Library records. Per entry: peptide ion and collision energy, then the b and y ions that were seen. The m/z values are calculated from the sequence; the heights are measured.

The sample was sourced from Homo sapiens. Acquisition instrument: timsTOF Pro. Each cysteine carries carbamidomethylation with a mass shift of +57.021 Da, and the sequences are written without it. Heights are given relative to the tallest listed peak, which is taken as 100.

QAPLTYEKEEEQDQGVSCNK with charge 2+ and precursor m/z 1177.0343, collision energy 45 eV
1689.760,48.6 b14
1422.580,34.7 y12
1164.495,66.7 y10
803.393,51.4 b7
792.367,91.7 y7
674.351,50.0 b6
664.308,100.0 y6
511.287,62.5 b5
508.218,63.9 y4
421.186,52.8 y3
410.240,59.7 b4
261.156,90.3 y2

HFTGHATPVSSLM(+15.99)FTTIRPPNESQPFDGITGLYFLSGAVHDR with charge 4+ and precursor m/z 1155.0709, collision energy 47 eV
1670.806,10.6 b31(2+)
1334.685,11.1 y12
1327.145,5.3 b24(2+)
1263.116,18.8 b23(2+)
1235.617,30.9 b12
1164.580,6.3 y10
1155.078,69.6 b21(2+)
1155.063,100.0 y21(2+)
1047.026,23.2 y19(2+)
1001.516,19.8 y9
1001.004,19.8 b18(2+)
982.997,26.1 y18(2+)
934.471,34.3 y17(2+)
854.448,20.8 y8
849.400,39.1 b8
815.888,29.0 b15(2+)
803.423,16.9 y15(2+)
765.364,32.4 b14(2+)
752.347,21.7 b7
741.364,27.1 y7
718.370,41.1 y13(2+)
691.830,35.7 b13(2+)
667.846,24.2 y12(2+)
654.332,47.3 y6
651.300,5.3 b6
639.336,30.9 y11(2+)
618.312,24.6 b12(2+)
597.310,25.6 y5
582.793,34.3 y10(2+)
580.263,22.7 b5
561.770,26.1 b11(2+)
526.273,12.6 y4
518.254,45.4 b10(2+)
501.262,56.1 y9(2+)
474.738,38.2 b9(2+)
427.728,12.6 y8(2+)
427.205,21.7 y3
290.146,26.6 y2
285.135,29.5 b2

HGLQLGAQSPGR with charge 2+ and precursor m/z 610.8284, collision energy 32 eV
1083.591,29.2 y11
1046.538,28.6 b11
1026.569,51.9 y10
913.485,43.2 y9
892.464,28.6 b9
805.432,22.2 b8
785.426,63.2 y8
677.373,23.2 b7
672.342,100.0 y7
615.321,33.0 y6
606.336,21.1 b6
549.314,35.7 b5
544.284,57.3 y5
436.230,85.4 b4
416.225,24.3 y4
329.193,64.8 y3
308.172,68.7 b3
232.140,29.7 y2

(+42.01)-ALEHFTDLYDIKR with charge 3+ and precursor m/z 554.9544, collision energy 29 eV
1247.558,2.3 b10
1170.615,14.6 y9
1023.547,13.6 y8
969.468,5.2 b8
922.499,9.0 y7
856.384,24.9 b7
807.472,15.5 y6
775.404,10.7 y12(2+)
741.357,9.4 b6
718.862,29.1 y11(2+)
694.388,100.0 y5
654.341,26.0 y10(2+)
640.309,9.4 b5
585.811,16.5 y9(2+)
531.325,59.4 y4
512.277,11.5 y8(2+)
493.241,41.2 b4
461.753,32.4 y7(2+)
428.695,18.4 b7(2+)
416.298,30.8 y3
404.240,20.5 y6(2+)
356.182,10.2 b3
347.698,19.3 y5(2+)
303.214,18.6 y2
227.139,18.2 b2

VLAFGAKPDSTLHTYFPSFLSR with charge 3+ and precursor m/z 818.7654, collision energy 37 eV
1254.627,11.1 y10
1200.662,7.7 b12
1178.110,18.8 y21(2+)
1121.568,56.3 y20(2+)
1117.568,17.6 y9
1097.073,20.3 b20(2+)
1087.578,33.0 b11
1086.050,46.0 y19(2+)
1040.531,12.6 b19(2+)
1016.520,31.8 y8
1012.515,27.6 y18(2+)
986.531,25.3 b10
984.005,21.1 y17(2+)
966.996,23.8 b18(2+)
948.486,22.6 y16(2+)
899.499,7.7 b9
884.439,30.6 y15(2+)
874.954,30.6 b16(2+)
853.457,56.0 y7
835.912,28.7 y14(2+)
801.420,28.0 b15(2+)
784.472,21.5 b8
778.399,40.6 y13(2+)
734.883,26.8 y12(2+)
719.888,59.8 b14(2+)
706.388,100.0 y6
687.419,13.4 b7
684.359,26.4 y11(2+)
669.364,66.3 b13(2+)
627.817,35.3 y10(2+)
609.336,39.1 y5
559.324,26.0 b6
559.287,20.3 y9(2+)
522.303,3.8 y4
488.287,20.3 b5
431.265,23.4 b4
375.235,8.8 y3
305.171,16.5 y5(2+)
284.197,39.8 b3
262.151,19.2 y2
213.160,47.5 b2

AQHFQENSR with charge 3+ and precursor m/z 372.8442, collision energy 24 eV
917.422,49.5 y7
780.363,100.0 y6
633.295,87.1 y5
612.289,24.7 b5
523.244,39.8 y8(2+)
505.237,77.4 y4
484.230,25.8 b4
459.215,76.4 y7(2+)
376.194,68.8 y3
337.162,55.9 b3
262.151,85.0 y2

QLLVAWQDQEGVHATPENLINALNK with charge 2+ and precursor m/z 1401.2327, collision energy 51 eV
1590.860,55.2 y15
1434.770,70.2 y13
1367.695,64.2 b12
1125.626,16.4 y10
954.504,91.1 b8
839.477,35.8 b7
559.320,100.0 y5
445.277,88.0 y4
355.234,95.5 b3
261.156,95.5 y2

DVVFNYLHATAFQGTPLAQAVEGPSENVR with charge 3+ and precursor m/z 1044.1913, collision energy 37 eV
1664.807,23.4 b15
1506.738,11.4 b13
1478.727,17.9 b28(2+)
1466.760,15.2 y14
1409.201,21.7 y26(2+)
1378.679,28.8 b12
1335.667,17.9 y25(2+)
1256.623,10.9 y12
1231.611,13.0 b11
1215.608,28.8 b23(2+)
1187.097,28.8 b22(2+)
1185.586,5.4 y11
1160.573,31.0 b10
1122.576,85.9 b21(2+)
1073.042,61.4 b20(2+)
1059.526,27.2 b9
1057.527,53.3 y10
1037.523,52.7 b19(2+)
988.489,46.7 b8
986.490,38.0 y9
973.494,42.4 b18(2+)
950.482,29.3 y18(2+)
937.975,22.3 b17(2+)
887.422,96.7 y8
832.907,27.2 b15(2+)
812.918,7.1 y16(2+)
784.407,34.2 y15(2+)
782.383,50.5 b14(2+)
758.379,100.0 y7
753.872,25.0 b13(2+)
733.884,47.3 y14(2+)
701.358,51.6 y6
689.843,43.5 b12(2+)
628.815,30.4 y12(2+)
616.309,27.2 b11(2+)
593.297,40.2 y11(2+)
575.282,28.8 b5
529.267,26.1 y10(2+)
517.273,23.9 y4
494.748,41.8 b8(2+)
461.239,15.8 b4
388.230,35.3 y3
314.171,15.8 b3
215.103,20.7 b2

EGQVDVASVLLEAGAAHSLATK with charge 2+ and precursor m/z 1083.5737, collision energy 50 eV
1380.785,40.0 y14
1281.716,13.7 y13
1168.632,26.3 y12
1111.599,34.7 b11
1055.548,67.4 y11
998.515,25.3 b10
926.505,67.4 y10
885.431,52.6 b9
855.468,31.6 y9
798.447,62.1 y8
786.363,64.2 b8
727.410,42.1 y7
699.331,54.7 b7
656.373,67.4 y6
628.294,50.5 b6
529.225,100.0 b5
519.314,24.2 y5
432.282,63.1 y4
414.198,54.7 b4
319.198,31.6 y3
315.130,48.4 b3
248.160,94.7 y2

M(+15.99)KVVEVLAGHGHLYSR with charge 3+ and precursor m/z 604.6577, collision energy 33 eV
1338.691,5.6 y12
1209.649,15.7 y11
1110.580,29.4 y10
997.496,45.2 y9
943.528,5.6 b9
926.459,90.9 y8
886.507,13.2 b8
869.438,40.6 y7
832.965,24.4 y15(2+)
819.427,22.8 b15(2+)
815.470,27.4 b7
768.918,37.6 y14(2+)
732.379,74.1 y6
719.383,74.1 y13(2+)
702.385,12.7 b6
694.379,12.2 b13(2+)
675.357,92.4 y5
669.849,100.0 y12(2+)
637.837,43.1 b12(2+)
605.328,46.7 y11(2+)
603.317,26.9 b5
569.308,30.0 b11(2+)
555.794,64.5 y10(2+)
538.298,47.7 y4
499.252,88.3 y9(2+)
474.274,24.9 b4
463.733,84.3 y8(2+)
443.757,46.7 b8(2+)
435.222,46.2 y7(2+)
425.214,31.5 y3
375.206,32.0 b3
366.693,6.1 y6(2+)
351.696,35.0 b6(2+)
338.182,10.7 y5(2+)
276.138,79.7 b2
262.151,40.1 y2

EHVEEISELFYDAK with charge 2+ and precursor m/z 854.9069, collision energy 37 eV
1491.664,48.2 b12
1442.705,16.6 y12
1343.637,42.5 y11
1214.594,27.3 y10
1213.573,7.9 b10
1085.551,35.3 y9
1066.505,38.8 b9
972.467,43.9 y8
953.421,60.4 b8
885.435,40.3 y7
756.393,78.4 y6
737.346,45.3 b6
643.309,51.1 y5
624.262,48.2 b5
496.240,42.5 y4
495.220,45.3 b4
366.177,87.8 b3
333.177,44.6 y3
267.109,100.0 b2
218.150,56.1 y2

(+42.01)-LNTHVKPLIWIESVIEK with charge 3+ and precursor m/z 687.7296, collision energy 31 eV
1326.767,9.0 y11
1116.630,40.6 y9
1058.636,66.7 b9
1003.546,21.6 y8
945.552,47.8 b8
896.522,24.3 y15(2+)
893.517,59.5 b15(2+)
845.998,61.3 y14(2+)
817.467,100.0 y7
787.440,46.9 b13(2+)
777.469,55.9 y13(2+)
735.415,42.3 b6
727.935,9.9 y12(2+)
704.383,57.7 y6
679.403,54.1 b11(2+)
663.887,64.8 y11(2+)
622.861,66.7 b10(2+)
607.320,62.2 b5
575.340,55.9 y5
529.821,73.9 b9(2+)
508.251,46.9 b4
502.277,77.5 y8(2+)
473.279,64.0 b8(2+)
389.239,41.4 y3
371.193,44.1 b3
276.155,91.9 y2
270.145,47.8 b2

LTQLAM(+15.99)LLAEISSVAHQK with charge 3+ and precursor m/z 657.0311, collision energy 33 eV
1295.732,46.4 y12
1213.686,45.5 b11
1100.602,8.9 b10
1069.564,26.8 y10
998.527,70.6 y9
971.559,40.2 b9
928.501,59.8 y17(2+)
877.977,36.6 y16(2+)
869.484,66.9 y8
813.948,59.8 y15(2+)
787.438,42.8 b7
757.406,96.4 y14(2+)
756.400,72.3 y7
721.887,100.0 y13(2+)
674.354,39.3 b6
669.368,66.9 y6
648.370,36.6 y12(2+)
591.828,60.7 y11(2+)
582.336,50.9 y5
535.285,58.1 y10(2+)
527.319,21.4 b5
483.267,47.3 y4
456.282,83.1 b4
412.230,85.7 y3
378.704,52.7 y7(2+)
343.198,54.4 b3
275.171,61.6 y2
215.139,66.1 b2